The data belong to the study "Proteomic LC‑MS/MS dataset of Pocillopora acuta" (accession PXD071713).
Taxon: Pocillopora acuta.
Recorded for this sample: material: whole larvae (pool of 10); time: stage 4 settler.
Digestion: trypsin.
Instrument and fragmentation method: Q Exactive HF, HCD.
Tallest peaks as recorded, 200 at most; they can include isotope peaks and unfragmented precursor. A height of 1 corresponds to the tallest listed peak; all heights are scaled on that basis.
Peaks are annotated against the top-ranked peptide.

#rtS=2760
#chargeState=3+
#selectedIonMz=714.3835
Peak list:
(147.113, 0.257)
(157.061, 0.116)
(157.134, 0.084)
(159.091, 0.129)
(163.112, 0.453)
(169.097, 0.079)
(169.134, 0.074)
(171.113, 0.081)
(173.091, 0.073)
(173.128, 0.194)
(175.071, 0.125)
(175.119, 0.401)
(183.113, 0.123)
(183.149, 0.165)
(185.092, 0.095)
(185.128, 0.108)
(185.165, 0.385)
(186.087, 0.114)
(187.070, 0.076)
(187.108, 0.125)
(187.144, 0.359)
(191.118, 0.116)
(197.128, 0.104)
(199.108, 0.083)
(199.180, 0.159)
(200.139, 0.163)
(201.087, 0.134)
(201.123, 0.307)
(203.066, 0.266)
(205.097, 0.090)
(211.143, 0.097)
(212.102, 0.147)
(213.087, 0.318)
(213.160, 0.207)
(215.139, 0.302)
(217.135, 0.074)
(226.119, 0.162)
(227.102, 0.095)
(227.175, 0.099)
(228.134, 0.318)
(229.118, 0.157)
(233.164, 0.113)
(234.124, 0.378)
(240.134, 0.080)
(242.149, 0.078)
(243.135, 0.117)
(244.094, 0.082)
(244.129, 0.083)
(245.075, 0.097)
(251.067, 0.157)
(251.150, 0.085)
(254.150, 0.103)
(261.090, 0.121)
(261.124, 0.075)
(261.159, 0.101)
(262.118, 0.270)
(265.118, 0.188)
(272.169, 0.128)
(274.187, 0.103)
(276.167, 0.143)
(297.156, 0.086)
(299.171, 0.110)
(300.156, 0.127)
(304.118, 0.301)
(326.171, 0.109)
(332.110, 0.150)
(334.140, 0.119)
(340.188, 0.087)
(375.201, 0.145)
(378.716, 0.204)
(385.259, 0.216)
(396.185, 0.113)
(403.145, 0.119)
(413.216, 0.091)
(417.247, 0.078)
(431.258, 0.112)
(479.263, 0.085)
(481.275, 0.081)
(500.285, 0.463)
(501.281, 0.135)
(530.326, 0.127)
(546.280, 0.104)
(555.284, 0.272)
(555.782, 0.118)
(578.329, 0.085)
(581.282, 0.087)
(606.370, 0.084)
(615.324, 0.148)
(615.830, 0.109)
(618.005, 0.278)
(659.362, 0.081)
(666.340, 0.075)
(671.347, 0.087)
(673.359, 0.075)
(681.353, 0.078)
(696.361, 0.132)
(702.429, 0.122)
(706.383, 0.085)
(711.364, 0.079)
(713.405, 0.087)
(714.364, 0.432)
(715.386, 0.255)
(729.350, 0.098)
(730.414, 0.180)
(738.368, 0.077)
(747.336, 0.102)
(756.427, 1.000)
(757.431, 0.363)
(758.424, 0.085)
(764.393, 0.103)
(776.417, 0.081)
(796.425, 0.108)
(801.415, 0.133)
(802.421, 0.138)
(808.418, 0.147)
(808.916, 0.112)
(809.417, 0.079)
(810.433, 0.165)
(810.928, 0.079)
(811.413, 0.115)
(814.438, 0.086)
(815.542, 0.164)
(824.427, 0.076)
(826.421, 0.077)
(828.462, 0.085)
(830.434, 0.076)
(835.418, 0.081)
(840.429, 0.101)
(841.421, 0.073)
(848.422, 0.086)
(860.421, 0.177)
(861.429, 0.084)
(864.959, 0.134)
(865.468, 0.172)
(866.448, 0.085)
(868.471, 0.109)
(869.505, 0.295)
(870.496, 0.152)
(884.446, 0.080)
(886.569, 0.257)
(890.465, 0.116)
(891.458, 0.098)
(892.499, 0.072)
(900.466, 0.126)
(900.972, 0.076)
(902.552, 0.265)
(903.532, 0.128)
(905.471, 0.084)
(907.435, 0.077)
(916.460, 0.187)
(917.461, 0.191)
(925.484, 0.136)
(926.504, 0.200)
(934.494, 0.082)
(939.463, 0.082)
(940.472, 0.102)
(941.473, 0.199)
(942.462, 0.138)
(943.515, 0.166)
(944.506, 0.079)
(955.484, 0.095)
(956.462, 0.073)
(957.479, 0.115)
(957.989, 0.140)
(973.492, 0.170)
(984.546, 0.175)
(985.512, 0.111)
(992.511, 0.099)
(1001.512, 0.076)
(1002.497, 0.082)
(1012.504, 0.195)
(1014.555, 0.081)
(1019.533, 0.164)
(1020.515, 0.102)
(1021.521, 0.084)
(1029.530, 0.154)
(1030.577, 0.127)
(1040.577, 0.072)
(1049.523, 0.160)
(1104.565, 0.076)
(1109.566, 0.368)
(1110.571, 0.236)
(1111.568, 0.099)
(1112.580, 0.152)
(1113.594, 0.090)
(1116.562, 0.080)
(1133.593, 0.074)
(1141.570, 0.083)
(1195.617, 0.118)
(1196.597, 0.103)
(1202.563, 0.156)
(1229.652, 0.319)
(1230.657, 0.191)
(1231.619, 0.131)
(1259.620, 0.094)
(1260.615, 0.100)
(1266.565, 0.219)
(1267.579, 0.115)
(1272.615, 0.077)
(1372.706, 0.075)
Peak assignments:
- y1 +R, 175.119
- y3 +LE, 417.247
- y4 +L, 530.326
- y5 +E, 659.362
- y6 +P, 756.427
- y6^2, 378.716
- y7 +L, 869.505
- y8 +D, 984.546
- y9 +Q, 1112.580
- y10 +M(ox), 1259.620
- y11 +L, 1372.706
- y13^2 +DK, 808.418
- y14^2 +I, 864.959
- y15^2 +A, 900.466
- b3 +GGL, 228.134
- b5 +NA, 413.216
- b10, 1029.530
- b12 +QD, 1272.615
- y13-CH4SO^2, 776.417
- b5-NH3, 396.185
- b9-NH3, 865.468
- b10-NH3, 1012.504
- a3, 200.139
- LNA internal, 299.171
- AID internal, 300.156
- DLP internal, 326.171
- y6 M+1, 757.431
- y13^2 M+1, 808.916
- y13^2 M+2, 809.417
- y15^2 M+1, 900.972
- y10 M+1, 1260.615
Proposed peptide: GGLNAIDKLM(ox)QDLPELLER (confidence 99%)
Modifications: oxidation on M10
Elemental formula: C92H157N25O31S
Calculated mass: 2140.1198 Da
Precursor mass error: +4.1 ppm
Matched intensity: 19%
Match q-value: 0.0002
Source protein: BRO1 domain-containing protein (PMEA_00014123, A0AAU9WZP3)
Protein positions: 428-446
Residues the ladder does not order: G1-L3, D7-K8, L17-E18